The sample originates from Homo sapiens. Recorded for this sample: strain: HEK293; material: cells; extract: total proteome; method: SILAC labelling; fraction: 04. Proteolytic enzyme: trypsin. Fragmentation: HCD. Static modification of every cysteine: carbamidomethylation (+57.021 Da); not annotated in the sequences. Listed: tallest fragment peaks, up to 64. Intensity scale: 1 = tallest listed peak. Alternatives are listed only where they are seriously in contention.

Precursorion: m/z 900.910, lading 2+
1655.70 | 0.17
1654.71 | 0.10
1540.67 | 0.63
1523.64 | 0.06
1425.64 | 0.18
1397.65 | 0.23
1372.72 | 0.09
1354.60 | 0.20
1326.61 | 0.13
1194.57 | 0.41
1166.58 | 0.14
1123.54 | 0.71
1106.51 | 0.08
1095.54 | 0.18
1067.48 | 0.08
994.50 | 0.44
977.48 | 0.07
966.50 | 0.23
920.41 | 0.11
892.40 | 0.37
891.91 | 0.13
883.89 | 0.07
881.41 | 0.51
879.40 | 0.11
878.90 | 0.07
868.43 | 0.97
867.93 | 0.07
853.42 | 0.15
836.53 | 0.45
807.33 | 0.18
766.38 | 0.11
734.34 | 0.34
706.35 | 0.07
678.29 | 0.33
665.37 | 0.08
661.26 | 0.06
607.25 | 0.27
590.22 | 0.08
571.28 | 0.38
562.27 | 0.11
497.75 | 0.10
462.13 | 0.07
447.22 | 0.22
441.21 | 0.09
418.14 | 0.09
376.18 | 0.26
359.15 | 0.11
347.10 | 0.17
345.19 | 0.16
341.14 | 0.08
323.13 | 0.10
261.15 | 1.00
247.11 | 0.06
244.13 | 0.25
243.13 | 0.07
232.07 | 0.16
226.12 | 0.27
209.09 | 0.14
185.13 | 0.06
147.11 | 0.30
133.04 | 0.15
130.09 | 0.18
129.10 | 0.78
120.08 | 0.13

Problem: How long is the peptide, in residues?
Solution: Residues: 15.

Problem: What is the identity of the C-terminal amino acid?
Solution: Lysine [K].

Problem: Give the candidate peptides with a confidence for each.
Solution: RSTPEYFLEACADNK
Estimated confidence: near certain

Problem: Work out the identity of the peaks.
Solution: {"120.08": "immonium F", "129.10": "y1-H2O", "130.09": "y1-NH3", "133.04": "immonium C(cam)", "147.11": "y1", "232.07": "AC internal", "243.13": "LE internal", "244.13": "y2-NH3", "261.15": "y2", "345.19": "b3", "347.10": "CAD internal", "359.15": "y3-NH3", "376.18": "y3", "418.14": "ACAD internal", "441.21": "b7 2+", "447.22": "y4", "497.75": "b8 2+", "562.27": "b9 2+", "571.28": "b5", "590.22": "y5-NH3", "607.25": "y5", "661.26": "y6-NH3", "678.29": "y6", "706.35": "a6", "734.34": "b6", "807.33": "y7", "853.42": "a7", "881.41": "b7", "891.91": "precursor-H2O 2+", "892.40": "precursor-NH3 2+", "920.41": "y8", "966.50": "a8", "994.50": "b8", "1067.48": "y9", "1095.54": "a9", "1106.51": "b9-NH3", "1123.54": "b9", "1166.58": "a10", "1194.57": "b10", "1326.61": "a11", "1354.60": "b11", "1397.65": "a12", "1425.64": "b12", "1523.64": "b13-NH3", "1540.67": "b13", "1654.71": "b14", "1655.70": "b14 isotope"}

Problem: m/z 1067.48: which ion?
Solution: m/z 1067.48 = y9; the last 9 residues (FLEACADNK), charge 1+.

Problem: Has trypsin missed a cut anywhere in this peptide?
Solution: Yes; the enzyme missed 1, after R1.

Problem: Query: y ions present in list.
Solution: y1, y2, y3, y4, y5, y6, y7, y8 and y9.

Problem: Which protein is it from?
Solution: Splicing factor Cactin (CACTIN, Q8WUQ7), residues 689 to 703.